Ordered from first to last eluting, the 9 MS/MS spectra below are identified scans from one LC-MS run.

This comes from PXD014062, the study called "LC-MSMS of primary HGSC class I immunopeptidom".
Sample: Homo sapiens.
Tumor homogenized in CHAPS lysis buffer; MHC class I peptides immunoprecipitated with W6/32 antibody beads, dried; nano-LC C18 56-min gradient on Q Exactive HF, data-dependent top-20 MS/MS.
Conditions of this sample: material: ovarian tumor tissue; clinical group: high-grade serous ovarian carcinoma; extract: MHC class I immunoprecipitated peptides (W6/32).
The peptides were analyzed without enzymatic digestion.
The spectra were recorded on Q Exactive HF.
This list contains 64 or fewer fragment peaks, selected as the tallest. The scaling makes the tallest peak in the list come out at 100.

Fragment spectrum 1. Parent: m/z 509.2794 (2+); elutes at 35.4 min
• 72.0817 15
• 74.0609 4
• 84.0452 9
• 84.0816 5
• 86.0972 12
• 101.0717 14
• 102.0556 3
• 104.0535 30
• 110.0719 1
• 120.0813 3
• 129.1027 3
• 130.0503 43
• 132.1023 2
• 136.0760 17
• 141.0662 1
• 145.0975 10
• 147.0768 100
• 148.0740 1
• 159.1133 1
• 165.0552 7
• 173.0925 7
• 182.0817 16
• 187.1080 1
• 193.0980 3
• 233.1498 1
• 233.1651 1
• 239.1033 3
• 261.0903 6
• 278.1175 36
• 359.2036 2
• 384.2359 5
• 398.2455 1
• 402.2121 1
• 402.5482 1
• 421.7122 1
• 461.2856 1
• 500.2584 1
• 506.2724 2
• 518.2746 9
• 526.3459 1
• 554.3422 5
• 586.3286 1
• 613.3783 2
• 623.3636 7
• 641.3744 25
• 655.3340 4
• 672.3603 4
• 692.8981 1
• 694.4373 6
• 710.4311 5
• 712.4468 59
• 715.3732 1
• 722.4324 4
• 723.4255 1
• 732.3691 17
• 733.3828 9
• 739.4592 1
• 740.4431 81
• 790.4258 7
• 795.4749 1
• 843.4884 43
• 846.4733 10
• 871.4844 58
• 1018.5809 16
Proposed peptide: VQRVASVMQ (secure)
Theoretical neutral mass: 1016.5437 Da; Mass error: +0.5 ppm; Matched intensity: 74%; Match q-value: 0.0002; Observed mass: 1016.544 Da
Peak identities: immonium V = 72.0817; immonium Q-NH3 = 84.0452; immonium Q = 101.0717; immonium M = 104.0535; y1-NH3+ = 130.0503; y1+ = 147.0768; SV-CO internal = 159.1133; SV internal = 187.1080; b4-H2O++ = 233.1498; y2-NH3+ = 261.0903; y2+ = 278.1175; b3+ = 384.2359; a5+ = 526.3459; b5+ = 554.3422; a6+ = 613.3783; b6-H2O+ = 623.3636; b6+ = 641.3744; a7+ = 712.4468; b7-H2O+ = 722.4324; b7+ = 740.4431; y7+ = 790.4258; a8+ = 843.4884; b8+ = 871.4844

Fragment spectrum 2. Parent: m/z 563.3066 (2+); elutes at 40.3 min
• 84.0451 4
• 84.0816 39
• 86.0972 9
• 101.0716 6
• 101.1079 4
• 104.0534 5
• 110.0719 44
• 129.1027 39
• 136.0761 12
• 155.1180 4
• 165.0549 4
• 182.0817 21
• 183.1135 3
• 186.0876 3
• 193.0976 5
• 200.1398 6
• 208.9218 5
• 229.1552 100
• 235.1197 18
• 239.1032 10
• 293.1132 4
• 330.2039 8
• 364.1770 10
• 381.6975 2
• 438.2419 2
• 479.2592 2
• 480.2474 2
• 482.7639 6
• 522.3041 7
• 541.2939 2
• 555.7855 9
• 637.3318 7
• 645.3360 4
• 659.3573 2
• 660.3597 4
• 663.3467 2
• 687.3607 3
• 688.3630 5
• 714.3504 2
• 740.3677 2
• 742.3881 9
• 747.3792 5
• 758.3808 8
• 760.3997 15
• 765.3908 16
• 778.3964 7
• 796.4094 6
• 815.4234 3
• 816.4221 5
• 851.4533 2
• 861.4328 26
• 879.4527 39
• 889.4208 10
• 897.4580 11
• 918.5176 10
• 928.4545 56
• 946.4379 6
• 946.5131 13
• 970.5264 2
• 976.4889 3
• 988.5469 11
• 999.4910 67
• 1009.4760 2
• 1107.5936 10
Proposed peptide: HPFKGTQTPL (probable)
Theoretical neutral mass: 1124.5978 Da; Mass error: +0.7 ppm; Matched intensity: 42%; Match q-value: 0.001; Observed mass: 1124.599 Da
Peak identities: immonium Q-NH3 = 84.0451; immonium K-NH3 = 84.0816; immonium L/I = 86.0972; immonium Q = 101.0716; immonium K = 101.1079; immonium H = 110.0719; y2+ = 229.1552; b2+ = 235.1197; y3+ = 330.2039; b3-H2O+ = 364.1770; y5-H2O+ = 541.2939; b7-H2O+ = 778.3964; b7+ = 796.4094; b8-H2O+ = 879.4527; b8+ = 897.4580; y9+ = 988.5469
Probably co-isolated: KAYQDRLAY/2 at m/z 564.30, with y1+ = 182.0817; b2+ = 200.1398; y4+ = 522.3041; y5+ = 637.3318; y6+ = 765.3908; y7+ = 928.4545; b8+ = 946.5131; y8+ = 999.4910

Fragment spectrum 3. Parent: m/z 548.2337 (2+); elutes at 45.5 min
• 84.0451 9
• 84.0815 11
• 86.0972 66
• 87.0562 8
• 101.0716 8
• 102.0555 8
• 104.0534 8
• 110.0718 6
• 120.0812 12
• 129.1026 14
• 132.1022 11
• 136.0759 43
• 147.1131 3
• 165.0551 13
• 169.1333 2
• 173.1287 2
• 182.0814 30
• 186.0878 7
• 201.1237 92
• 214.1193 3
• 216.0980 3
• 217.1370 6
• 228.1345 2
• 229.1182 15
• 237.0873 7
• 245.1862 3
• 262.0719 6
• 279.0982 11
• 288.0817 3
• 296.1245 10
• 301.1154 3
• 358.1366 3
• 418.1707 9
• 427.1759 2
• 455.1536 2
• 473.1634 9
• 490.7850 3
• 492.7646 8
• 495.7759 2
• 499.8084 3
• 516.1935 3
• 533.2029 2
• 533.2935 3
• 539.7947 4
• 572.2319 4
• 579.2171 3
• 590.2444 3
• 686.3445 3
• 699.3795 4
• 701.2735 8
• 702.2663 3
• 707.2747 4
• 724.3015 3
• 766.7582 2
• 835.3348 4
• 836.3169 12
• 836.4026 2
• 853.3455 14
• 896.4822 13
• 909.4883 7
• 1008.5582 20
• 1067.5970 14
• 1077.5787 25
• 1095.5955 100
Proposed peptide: DIDGDGQVNY (secure)
Theoretical neutral mass: 1094.4516 Da; Mass error: +1.1 ppm; Matched intensity: 43%; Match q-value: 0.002; Observed mass: 1094.453 Da
Peak identities: immonium Q-NH3 = 84.0451; immonium L/I = 86.0972; immonium N = 87.0562; immonium Q = 101.0716; immonium Y = 136.0759; y1+ = 182.0814; a2+ = 201.1237; b2+ = 229.1182; y2-NH3+ = 279.0982; DGD internal = 288.0817; y2+ = 296.1245; DGQ internal = 301.1154; GDGQ internal = 358.1366; b5+ = 516.1935; b7+ = 701.2735

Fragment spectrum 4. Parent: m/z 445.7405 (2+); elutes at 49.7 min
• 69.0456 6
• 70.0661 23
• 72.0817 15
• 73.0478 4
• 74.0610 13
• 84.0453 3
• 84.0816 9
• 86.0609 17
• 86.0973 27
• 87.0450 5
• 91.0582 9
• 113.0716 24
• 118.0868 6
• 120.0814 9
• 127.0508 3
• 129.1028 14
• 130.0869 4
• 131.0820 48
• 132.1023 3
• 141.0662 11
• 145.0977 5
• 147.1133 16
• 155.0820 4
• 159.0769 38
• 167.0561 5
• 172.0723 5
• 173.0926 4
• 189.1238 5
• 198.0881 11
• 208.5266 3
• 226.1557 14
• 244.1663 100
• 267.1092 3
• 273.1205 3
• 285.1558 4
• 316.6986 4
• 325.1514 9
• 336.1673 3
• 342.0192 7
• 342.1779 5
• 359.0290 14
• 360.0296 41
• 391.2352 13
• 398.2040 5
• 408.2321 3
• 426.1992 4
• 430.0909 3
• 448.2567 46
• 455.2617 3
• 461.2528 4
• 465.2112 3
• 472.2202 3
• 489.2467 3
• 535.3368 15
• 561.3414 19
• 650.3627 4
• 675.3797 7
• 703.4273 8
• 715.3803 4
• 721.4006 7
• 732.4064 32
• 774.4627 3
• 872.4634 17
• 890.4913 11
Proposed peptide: GTGNLGFPK (secure)
Theoretical neutral mass: 889.4658 Da; Mass error: +0.8 ppm; Matched intensity: 62%; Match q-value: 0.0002; Observed mass: 889.466 Da
Peak identities: immonium P = 70.0661; immonium T = 74.0610; immonium K-NH3 = 84.0816; immonium L/I = 86.0973; immonium F = 120.0814; y1-H2O+ = 129.1028; y1-NH3+ = 130.0869; a2+ = 131.0820; b2-H2O+ = 141.0662; y1+ = 147.1133; b2+ = 159.0769; GN internal = 172.0723; b3-H2O+ = 198.0881; y2-H2O+ = 226.1557; y2+ = 244.1663; TGN internal = 273.1205; GNL internal = 285.1558; GNLG internal = 342.1779; y3+ = 391.2352; b5-NH3+ = 426.1992; y4+ = 448.2567; y5+ = 561.3414; y6+ = 675.3797; y7-NH3+ = 715.3803; y7+ = 732.4064

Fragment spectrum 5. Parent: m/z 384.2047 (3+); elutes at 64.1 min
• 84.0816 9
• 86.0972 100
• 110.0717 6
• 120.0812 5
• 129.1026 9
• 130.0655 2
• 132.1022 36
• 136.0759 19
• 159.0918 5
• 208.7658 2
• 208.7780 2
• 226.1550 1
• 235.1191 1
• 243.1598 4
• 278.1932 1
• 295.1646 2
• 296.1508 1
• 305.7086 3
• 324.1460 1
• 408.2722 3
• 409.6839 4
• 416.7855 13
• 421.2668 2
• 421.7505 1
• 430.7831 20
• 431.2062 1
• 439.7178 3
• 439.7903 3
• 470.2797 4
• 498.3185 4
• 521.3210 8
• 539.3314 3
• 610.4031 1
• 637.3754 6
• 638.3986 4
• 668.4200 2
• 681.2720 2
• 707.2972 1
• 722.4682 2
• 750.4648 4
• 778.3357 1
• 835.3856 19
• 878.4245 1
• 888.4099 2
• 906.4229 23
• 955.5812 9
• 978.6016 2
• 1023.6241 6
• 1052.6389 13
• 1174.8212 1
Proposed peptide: KPHWNDGAIL (probable)
Theoretical neutral mass: 1149.5931 Da; Mass error: -0.7 ppm; Matched intensity: 56%; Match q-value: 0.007; Observed mass: 1149.592 Da
Peak identities: immonium K-NH3 = 84.0816; immonium L/I = 86.0972; immonium H = 110.0717; y1+ = 132.1022; immonium W = 159.0918; b2+ = 226.1550; PH internal = 235.1191; HW-CO internal = 296.1508; HW internal = 324.1460; b7-NH3++ = 409.6839; b7+ = 835.3856; a8+ = 878.4245; b8-H2O+ = 888.4099; b8+ = 906.4229

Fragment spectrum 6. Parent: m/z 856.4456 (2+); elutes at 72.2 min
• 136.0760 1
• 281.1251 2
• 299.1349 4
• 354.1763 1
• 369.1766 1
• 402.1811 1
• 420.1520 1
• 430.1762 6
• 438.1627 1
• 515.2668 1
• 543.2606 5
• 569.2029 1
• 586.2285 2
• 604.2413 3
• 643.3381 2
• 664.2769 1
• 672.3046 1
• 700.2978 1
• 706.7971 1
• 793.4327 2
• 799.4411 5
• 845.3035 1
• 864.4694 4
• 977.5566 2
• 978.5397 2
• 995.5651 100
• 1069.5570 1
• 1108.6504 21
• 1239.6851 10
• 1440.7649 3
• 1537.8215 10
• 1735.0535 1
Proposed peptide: SSPSNMLPVRPQTNAL (probable)
Theoretical neutral mass: 1710.8723 Da; Mass error: +2.5 ppm; Matched intensity: 89%; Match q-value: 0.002; Observed mass: 1710.877 Da
Peak identities: PSN-H2O internal = 281.1251; PSN internal = 299.1349; PSNM internal = 430.1762; PSNML internal = 543.2606; b6-H2O+ = 586.2285; b6+ = 604.2413; y6+ = 643.3381; b7-NH3+ = 700.2978; y7+ = 799.4411; y9-H2O+ = 977.5566; y9-NH3+ = 978.5397; y9+ = 995.5651; b10+ = 1069.5570; y10+ = 1108.6504; y11+ = 1239.6851; y13+ = 1440.7649; y14+ = 1537.8215

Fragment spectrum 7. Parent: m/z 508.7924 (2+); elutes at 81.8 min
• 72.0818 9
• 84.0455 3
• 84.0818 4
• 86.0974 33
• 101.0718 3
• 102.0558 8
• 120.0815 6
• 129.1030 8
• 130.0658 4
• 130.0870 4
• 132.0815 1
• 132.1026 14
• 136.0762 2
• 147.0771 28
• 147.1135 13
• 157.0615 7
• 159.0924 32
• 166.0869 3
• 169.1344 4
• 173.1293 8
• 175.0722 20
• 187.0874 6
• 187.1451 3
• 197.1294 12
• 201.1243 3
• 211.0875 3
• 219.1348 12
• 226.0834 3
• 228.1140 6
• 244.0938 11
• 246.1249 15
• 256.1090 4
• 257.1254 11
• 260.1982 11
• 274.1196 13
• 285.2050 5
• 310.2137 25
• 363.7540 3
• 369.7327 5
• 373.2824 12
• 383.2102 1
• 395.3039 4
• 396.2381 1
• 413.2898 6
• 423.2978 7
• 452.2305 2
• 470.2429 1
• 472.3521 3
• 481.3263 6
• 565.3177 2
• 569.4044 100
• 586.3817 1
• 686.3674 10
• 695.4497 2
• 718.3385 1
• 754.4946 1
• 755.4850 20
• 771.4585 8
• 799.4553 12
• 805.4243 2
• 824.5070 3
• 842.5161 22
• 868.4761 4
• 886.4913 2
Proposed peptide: SSSWPVILK (secure)
Theoretical neutral mass: 1015.5702 Da; Mass error: +0.0 ppm; Matched intensity: 72%; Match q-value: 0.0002; Observed mass: 1015.570 Da
Peak identities: immonium V = 72.0818; immonium K-NH3 = 84.0818; immonium L/I = 86.0974; y1-H2O+ = 129.1030; y1-NH3+ = 130.0870; a2+ = 147.0771; y1+ = 147.1135; b2-H2O+ = 157.0615; immonium W = 159.0924; PV-CO internal = 169.1344; b2+ = 175.0722; PV internal = 197.1294; b3-H2O+ = 244.0938; SW-CO internal = 246.1249; SW-H2O internal = 256.1090; y2+ = 260.1982; SW internal = 274.1196; y5++ = 285.2050; PVI internal = 310.2137; y6-NH3++ = 369.7327; y3+ = 373.2824; WPV internal = 383.2102; PVIL internal = 423.2978; SWPV internal = 470.2429; y4+ = 472.3521; y5+ = 569.4044; y6+ = 755.4850; y7-H2O+ = 824.5070; y7+ = 842.5161

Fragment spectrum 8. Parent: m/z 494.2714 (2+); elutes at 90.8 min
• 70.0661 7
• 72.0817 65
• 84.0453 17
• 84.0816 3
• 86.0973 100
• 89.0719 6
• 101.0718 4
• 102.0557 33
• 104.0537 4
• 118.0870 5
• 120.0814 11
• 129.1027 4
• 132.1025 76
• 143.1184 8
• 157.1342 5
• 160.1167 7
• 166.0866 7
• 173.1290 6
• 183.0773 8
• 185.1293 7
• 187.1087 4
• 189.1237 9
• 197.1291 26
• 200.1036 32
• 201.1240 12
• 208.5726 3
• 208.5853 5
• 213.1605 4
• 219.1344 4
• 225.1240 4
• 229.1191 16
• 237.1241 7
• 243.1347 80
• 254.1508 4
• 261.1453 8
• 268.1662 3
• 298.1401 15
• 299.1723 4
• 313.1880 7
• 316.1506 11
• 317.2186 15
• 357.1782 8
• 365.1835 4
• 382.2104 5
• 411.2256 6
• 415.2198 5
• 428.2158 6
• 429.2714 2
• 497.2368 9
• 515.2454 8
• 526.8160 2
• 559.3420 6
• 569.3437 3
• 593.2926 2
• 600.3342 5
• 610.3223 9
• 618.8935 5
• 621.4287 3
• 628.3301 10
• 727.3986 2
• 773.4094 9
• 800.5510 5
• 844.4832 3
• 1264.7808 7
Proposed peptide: AQIDSIVEL (secure)
Theoretical neutral mass: 986.5284 Da; Mass error: -0.2 ppm; Matched intensity: 71%; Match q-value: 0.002; Observed mass: 986.528 Da
Peak identities: immonium V = 72.0817; immonium E-H2O = 84.0453; immonium L/I = 86.0973; immonium Q = 101.0718; immonium E = 102.0557; y1+ = 132.1025; SI-CO internal = 173.1290; b2-NH3+ = 183.0773; b2+ = 200.1036; SI internal = 201.1240; IV internal = 213.1605; ID internal = 229.1191; y2-H2O+ = 243.1347; y2+ = 261.1453; IDS-H2O internal = 298.1401; b3+ = 313.1880; IDS internal = 316.1506; QID internal = 357.1782; DSIV internal = 415.2198; b4+ = 428.2158; b5-H2O+ = 497.2368; b5+ = 515.2454; a6+ = 600.3342; b6-H2O+ = 610.3223; b6+ = 628.3301; b7+ = 727.3986

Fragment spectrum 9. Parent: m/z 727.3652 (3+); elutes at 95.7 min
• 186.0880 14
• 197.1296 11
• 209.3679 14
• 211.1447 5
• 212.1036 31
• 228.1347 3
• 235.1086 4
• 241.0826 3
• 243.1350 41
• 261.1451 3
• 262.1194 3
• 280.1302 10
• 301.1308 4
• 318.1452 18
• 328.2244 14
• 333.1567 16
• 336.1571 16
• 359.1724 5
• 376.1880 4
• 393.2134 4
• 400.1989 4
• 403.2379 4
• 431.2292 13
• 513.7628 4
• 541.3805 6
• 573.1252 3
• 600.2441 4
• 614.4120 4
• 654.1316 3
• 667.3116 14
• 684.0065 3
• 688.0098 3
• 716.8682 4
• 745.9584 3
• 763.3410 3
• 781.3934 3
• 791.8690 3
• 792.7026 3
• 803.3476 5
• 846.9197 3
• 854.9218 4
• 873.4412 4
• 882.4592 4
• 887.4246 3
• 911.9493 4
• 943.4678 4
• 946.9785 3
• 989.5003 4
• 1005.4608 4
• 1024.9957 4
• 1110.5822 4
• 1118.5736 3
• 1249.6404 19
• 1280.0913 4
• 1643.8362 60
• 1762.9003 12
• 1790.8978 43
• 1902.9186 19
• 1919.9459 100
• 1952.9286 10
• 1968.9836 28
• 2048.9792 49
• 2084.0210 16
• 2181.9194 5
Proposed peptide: PNFSGNWKIIRSENFEEL (probable)
Theoretical neutral mass: 2179.0698 Da; Mass error: +1.8 ppm; Matched intensity: 61%; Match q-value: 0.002; Observed mass: 2179.074 Da
Peak identities: b2+ = 212.1036; FS internal = 235.1086; y2-H2O+ = 243.1350; y2+ = 261.1451; NF internal = 262.1194; NW internal = 301.1308; b3+ = 359.1724; b9-H2O++ = 513.7628; b6-NH3+ = 600.2441; b7+ = 803.3476; y8-H2O+ = 1005.4608; b17++ = 1024.9957; y10+ = 1249.6404; b14+ = 1643.8362; a15+ = 1762.9003; b15+ = 1790.8978; b16-NH3+ = 1902.9186; b16+ = 1919.9459; y16+ = 1968.9836; b17+ = 2048.9792